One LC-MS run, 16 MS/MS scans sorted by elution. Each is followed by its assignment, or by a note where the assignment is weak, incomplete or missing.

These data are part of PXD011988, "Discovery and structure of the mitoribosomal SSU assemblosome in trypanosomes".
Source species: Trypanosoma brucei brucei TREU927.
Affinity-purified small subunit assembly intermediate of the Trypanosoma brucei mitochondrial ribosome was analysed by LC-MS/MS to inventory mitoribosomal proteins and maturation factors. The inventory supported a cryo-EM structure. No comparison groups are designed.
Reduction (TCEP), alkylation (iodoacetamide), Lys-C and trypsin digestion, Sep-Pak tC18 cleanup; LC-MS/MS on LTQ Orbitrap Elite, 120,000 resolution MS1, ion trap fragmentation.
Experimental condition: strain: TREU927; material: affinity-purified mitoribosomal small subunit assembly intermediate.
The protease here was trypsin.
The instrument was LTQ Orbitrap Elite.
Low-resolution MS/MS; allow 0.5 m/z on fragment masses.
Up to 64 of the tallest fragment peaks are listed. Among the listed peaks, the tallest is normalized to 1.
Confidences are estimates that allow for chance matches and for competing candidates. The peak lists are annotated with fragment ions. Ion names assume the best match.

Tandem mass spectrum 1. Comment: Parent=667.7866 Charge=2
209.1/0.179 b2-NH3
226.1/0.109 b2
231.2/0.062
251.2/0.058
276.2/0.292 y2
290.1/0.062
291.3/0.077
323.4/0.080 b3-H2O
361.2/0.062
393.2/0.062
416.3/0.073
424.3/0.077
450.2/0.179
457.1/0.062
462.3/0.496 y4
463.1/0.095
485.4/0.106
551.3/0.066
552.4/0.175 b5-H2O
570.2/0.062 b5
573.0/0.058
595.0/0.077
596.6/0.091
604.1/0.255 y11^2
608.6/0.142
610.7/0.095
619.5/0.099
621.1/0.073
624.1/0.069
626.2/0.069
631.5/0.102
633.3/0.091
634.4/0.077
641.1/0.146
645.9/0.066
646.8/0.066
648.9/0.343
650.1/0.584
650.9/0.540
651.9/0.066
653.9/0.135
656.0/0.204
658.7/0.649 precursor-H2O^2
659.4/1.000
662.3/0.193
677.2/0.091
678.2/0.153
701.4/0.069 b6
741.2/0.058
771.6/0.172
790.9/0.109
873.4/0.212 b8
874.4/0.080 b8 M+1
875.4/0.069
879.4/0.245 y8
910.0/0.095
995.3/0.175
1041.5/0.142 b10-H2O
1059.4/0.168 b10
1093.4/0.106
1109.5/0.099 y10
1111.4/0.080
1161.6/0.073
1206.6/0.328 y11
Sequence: KPDDNMGN(deam)GETR (0.98)
PTMs: deamidation on N8
Intensity explained: 36%

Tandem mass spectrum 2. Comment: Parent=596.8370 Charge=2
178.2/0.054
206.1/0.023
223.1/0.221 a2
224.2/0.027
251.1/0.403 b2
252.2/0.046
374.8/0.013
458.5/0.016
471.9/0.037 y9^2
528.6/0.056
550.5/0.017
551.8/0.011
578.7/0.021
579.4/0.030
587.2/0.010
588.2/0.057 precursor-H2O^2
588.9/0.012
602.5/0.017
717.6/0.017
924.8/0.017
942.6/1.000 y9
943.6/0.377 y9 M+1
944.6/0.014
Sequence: HIPQN(deam)GAITIK (0.65)

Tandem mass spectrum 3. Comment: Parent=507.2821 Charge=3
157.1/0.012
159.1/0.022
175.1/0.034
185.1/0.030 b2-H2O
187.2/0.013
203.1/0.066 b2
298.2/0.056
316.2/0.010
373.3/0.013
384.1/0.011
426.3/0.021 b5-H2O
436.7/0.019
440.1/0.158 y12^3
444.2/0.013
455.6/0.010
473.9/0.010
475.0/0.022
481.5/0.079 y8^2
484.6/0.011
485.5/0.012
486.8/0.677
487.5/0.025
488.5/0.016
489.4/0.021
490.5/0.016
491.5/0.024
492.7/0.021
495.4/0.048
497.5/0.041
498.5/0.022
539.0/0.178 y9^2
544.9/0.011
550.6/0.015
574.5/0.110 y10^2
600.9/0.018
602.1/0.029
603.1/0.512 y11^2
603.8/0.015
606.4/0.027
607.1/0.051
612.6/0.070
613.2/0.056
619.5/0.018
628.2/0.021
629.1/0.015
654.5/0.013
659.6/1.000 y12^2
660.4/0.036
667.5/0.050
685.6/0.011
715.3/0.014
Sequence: TTLGAN(deam)GVPITYRR (0.90)
PTMs: deamidation on N6
Intensity explained: 57%

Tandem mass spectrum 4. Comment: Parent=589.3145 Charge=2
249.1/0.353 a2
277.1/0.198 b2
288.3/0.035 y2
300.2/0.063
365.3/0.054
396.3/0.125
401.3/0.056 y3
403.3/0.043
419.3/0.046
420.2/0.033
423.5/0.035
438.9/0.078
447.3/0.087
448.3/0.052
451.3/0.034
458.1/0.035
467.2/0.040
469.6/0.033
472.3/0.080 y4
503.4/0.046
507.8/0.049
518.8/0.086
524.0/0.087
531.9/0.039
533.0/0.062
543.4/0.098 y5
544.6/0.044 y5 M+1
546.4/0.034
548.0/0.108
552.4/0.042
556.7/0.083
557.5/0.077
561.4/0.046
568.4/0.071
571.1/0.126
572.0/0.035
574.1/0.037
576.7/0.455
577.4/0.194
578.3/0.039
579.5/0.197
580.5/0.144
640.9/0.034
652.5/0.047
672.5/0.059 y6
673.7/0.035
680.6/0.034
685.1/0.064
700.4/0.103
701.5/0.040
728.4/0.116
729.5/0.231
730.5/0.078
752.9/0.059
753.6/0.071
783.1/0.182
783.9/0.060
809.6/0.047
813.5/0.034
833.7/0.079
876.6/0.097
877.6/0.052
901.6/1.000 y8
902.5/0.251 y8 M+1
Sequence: YIN(deam)NEAALIR (0.70); else YINN(deam)EAALIR (0.25)

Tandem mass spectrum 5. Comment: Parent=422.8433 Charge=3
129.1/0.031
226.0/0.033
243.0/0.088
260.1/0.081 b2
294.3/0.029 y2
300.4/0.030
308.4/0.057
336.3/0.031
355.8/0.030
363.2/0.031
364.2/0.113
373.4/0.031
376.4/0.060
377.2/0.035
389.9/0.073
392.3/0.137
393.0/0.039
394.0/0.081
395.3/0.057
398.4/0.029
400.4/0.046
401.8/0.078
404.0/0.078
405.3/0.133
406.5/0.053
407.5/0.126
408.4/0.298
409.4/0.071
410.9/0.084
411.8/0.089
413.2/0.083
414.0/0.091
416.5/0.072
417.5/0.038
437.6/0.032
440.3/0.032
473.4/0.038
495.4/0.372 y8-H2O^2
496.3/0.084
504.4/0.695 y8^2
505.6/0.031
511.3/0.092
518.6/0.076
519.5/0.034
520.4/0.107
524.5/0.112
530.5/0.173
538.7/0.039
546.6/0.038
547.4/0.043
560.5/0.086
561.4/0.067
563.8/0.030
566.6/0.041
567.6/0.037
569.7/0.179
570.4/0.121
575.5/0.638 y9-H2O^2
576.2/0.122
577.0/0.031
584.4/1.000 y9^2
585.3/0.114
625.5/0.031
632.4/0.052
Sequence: VC(cam)FDEQGVFK plus a calcium ion in place of two protons (+37.947 Da), site not determined (0.90)

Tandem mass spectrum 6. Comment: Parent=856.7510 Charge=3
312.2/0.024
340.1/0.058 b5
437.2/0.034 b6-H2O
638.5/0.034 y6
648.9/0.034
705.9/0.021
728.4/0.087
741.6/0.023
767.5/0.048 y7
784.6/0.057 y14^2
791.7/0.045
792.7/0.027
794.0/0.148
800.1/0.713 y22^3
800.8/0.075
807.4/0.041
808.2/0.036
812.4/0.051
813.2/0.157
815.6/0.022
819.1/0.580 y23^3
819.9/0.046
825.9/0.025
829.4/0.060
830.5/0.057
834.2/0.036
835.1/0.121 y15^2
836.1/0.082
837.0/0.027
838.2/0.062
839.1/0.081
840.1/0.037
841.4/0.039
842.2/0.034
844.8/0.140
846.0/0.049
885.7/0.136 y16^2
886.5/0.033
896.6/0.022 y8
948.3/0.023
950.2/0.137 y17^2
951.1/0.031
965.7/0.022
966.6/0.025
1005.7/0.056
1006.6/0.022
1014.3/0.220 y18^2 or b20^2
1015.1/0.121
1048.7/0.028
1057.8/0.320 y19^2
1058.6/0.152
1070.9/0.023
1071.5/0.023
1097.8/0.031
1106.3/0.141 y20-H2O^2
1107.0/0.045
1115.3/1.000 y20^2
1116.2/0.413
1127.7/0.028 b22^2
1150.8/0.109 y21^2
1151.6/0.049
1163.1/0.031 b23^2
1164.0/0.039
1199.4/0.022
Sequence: GGGPAN(deam)SQETTSALREDEEPLIAPK (0.60); else GGGPANSQ(deam)ETTSALREDEEPLIAPK (0.25)

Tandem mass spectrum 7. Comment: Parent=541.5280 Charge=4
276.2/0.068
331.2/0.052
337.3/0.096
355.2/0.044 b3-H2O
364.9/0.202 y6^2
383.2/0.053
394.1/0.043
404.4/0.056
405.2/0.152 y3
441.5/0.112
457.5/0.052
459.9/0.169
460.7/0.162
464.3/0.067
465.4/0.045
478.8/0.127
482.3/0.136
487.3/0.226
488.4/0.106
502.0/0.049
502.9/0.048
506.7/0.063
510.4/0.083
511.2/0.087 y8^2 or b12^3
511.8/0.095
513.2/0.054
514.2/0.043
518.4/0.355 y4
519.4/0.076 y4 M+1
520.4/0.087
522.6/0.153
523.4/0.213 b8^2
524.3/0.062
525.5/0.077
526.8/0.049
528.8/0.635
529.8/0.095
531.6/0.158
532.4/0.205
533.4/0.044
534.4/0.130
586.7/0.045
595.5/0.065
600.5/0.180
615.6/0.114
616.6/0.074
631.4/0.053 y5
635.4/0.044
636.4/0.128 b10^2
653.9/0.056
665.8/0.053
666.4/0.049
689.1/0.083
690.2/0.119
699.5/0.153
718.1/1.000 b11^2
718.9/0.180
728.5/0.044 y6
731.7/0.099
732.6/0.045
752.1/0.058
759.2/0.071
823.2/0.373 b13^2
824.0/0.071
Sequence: M(ox)KPLC(cam)WGRPEYPLLETR isolated at M+1 (0.98)
PTMs: oxidation on M1 and carbamidomethylation on C5
Intensity explained: 34%

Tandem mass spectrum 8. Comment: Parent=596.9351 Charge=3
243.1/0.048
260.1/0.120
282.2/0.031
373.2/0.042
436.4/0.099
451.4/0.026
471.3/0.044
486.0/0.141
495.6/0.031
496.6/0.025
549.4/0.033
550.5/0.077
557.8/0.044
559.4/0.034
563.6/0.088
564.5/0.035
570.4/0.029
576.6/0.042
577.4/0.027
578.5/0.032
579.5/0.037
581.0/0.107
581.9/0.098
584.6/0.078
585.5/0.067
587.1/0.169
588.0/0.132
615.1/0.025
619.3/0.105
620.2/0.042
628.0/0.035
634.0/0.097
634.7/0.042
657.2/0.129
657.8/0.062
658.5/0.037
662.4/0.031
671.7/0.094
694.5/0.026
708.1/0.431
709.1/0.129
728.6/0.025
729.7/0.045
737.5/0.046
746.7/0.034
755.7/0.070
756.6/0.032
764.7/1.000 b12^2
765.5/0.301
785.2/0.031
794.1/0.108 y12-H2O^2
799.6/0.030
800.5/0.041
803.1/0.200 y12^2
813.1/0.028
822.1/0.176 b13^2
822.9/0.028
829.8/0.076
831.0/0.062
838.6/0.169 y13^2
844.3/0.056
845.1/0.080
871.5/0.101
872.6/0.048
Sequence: IAAQHWYTEELFDK plus a calcium ion in place of two protons (+37.947 Da), site not determined (0.90)

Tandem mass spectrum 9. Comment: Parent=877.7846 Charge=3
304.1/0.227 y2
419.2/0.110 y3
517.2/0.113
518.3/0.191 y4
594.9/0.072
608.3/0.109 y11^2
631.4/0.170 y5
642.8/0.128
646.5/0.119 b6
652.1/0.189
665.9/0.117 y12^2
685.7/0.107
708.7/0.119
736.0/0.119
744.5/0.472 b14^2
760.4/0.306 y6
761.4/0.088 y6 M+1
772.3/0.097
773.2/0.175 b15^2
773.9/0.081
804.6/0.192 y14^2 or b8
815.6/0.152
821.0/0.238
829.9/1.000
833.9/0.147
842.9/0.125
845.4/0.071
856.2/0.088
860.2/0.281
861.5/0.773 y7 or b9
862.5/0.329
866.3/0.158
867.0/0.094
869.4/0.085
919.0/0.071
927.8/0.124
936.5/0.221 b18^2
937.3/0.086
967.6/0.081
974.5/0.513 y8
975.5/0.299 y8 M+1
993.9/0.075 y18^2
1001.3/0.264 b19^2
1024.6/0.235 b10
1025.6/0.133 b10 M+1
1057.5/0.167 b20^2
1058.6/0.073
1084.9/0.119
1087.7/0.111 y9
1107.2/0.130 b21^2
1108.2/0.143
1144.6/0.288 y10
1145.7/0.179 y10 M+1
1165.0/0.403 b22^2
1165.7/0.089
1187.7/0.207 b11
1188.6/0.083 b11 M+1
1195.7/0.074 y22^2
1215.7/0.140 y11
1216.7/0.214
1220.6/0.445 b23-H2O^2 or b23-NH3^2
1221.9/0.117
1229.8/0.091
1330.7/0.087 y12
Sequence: LKGPHISAGYYNN(deam)AGLLTELVDER (0.50); else LKGPHISAGYYN(deam)NAGLLTELVDER (0.15)

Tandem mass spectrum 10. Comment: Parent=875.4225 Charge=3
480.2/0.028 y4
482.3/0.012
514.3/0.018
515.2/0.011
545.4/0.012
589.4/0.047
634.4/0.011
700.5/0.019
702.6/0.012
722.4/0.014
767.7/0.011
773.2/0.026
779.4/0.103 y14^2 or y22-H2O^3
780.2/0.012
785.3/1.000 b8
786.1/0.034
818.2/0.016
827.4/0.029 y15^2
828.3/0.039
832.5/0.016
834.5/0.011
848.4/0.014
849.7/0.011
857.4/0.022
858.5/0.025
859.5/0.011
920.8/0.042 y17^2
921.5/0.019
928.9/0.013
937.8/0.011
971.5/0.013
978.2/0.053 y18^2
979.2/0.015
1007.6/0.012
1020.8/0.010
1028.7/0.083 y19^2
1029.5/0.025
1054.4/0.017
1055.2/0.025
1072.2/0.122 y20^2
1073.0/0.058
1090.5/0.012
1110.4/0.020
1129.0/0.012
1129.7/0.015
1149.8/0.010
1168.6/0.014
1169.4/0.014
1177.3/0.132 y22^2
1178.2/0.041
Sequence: N(deam)GVPLSTDGEPVSSYLDGLNQPHAR (0.75)

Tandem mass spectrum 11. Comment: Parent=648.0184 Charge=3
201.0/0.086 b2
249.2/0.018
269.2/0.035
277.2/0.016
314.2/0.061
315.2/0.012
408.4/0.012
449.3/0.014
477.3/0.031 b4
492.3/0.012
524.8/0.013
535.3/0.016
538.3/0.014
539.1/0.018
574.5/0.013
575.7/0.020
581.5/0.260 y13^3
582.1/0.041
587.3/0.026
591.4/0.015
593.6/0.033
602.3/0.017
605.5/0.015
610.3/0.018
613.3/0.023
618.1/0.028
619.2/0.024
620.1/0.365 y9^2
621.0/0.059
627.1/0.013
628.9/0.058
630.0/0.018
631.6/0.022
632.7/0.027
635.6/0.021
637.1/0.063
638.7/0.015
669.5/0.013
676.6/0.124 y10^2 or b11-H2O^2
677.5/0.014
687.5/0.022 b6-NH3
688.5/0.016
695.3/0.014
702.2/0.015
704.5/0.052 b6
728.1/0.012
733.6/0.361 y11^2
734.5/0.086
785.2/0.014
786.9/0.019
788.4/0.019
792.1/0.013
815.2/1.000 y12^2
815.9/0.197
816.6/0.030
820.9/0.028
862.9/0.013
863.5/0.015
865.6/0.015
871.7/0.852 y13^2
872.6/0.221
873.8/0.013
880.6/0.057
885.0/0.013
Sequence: SLIYNIYPYLEEIRR (0.99)
PTMs: none
Intensity explained: 66%

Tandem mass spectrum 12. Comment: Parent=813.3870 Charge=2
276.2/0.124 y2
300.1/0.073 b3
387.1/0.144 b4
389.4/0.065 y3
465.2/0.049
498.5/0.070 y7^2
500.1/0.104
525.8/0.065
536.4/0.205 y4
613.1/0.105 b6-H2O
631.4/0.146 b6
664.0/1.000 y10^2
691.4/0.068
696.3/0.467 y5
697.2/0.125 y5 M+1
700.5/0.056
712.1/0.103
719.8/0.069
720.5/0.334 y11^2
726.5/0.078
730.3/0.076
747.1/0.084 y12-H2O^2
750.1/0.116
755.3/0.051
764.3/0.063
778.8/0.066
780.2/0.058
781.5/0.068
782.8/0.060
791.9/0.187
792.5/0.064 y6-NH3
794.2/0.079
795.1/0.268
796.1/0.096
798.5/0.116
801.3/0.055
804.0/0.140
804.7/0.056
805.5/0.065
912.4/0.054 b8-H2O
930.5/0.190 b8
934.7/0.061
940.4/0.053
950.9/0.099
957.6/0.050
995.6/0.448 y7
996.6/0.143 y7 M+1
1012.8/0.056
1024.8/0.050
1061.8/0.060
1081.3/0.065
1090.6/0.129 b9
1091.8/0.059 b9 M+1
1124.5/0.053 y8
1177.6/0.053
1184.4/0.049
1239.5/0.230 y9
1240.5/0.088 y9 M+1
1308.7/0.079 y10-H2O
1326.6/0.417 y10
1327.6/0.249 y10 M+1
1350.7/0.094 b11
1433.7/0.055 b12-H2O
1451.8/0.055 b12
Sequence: DAISN(deam)EWLC(cam)FLTR (0.99)
PTMs: deamidation on N5 and carbamidomethylation on C9
Intensity explained: 66%

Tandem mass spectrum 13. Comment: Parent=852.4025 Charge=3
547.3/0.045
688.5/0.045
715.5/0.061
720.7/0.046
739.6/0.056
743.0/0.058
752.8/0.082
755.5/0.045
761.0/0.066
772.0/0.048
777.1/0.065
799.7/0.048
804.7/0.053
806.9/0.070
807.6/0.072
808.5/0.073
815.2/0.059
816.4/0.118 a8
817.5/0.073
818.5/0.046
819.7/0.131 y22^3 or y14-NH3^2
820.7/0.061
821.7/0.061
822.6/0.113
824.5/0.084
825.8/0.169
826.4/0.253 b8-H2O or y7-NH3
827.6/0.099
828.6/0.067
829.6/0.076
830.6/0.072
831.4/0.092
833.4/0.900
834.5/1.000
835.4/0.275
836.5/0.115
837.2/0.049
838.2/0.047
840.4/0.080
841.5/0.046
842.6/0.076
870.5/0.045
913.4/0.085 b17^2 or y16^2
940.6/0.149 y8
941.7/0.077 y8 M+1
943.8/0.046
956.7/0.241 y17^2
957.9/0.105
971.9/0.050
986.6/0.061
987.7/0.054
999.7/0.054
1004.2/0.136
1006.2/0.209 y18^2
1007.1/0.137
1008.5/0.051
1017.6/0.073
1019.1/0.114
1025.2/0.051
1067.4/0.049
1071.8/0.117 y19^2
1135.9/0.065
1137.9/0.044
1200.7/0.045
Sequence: VADQMVSIGATFLEMPLTGMEHR with a sodium ion in place of a proton (+21.982 Da) (unlocalised) (0.40)

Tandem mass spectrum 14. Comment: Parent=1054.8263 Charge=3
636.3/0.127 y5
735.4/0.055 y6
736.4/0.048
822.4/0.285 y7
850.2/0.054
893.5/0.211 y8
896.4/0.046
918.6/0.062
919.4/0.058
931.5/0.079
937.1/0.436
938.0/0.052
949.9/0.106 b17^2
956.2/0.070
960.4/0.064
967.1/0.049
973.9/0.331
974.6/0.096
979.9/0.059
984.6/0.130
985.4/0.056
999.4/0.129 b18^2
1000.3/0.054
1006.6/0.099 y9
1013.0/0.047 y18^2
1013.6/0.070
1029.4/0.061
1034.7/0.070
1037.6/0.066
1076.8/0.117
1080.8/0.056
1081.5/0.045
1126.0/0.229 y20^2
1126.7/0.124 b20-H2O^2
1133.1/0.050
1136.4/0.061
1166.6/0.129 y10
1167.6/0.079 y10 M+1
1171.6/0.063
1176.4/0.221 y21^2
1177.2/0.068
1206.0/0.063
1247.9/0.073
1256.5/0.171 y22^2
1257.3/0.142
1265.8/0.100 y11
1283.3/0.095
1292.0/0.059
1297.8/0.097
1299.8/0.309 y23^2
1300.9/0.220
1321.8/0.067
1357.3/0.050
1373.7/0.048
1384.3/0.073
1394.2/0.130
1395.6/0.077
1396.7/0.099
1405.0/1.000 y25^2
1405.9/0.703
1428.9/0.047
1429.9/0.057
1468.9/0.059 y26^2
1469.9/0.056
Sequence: LLQPLSC(cam)TPQDGALSMYVC(cam)LASVNSEMR plus a sodium ion in place of a proton (+21.982 Da), site not determined (0.90)

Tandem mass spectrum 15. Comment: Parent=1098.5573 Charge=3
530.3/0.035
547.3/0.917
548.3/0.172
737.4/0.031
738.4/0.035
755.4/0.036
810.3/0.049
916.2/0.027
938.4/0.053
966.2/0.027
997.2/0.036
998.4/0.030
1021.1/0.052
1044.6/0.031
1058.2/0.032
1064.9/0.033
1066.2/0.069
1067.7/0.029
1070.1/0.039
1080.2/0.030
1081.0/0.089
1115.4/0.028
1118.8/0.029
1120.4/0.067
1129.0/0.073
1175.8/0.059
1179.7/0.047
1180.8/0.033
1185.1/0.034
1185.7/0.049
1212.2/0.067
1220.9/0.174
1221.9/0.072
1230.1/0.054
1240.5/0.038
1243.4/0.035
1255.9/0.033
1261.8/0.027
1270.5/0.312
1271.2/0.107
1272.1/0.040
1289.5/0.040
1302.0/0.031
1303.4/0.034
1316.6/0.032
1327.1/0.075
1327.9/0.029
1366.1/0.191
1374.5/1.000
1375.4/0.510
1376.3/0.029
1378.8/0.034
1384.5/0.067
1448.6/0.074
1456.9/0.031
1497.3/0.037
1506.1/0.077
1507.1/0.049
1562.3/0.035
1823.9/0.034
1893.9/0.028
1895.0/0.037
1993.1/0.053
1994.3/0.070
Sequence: unknown

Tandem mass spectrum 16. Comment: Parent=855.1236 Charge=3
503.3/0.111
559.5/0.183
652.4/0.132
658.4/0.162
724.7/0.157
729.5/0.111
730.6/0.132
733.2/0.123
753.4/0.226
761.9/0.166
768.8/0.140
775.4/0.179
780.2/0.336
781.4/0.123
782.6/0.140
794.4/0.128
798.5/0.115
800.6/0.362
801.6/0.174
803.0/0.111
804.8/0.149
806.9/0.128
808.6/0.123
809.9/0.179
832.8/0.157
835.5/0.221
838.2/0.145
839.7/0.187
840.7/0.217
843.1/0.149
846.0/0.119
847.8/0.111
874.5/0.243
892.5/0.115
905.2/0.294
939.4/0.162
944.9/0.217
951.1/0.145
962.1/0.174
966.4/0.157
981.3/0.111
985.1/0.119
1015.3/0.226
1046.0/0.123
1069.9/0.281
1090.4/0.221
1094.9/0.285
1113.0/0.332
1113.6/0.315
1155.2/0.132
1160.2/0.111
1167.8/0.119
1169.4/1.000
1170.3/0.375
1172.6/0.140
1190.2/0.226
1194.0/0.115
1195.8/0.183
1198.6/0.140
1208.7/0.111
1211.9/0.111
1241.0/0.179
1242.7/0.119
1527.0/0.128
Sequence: none found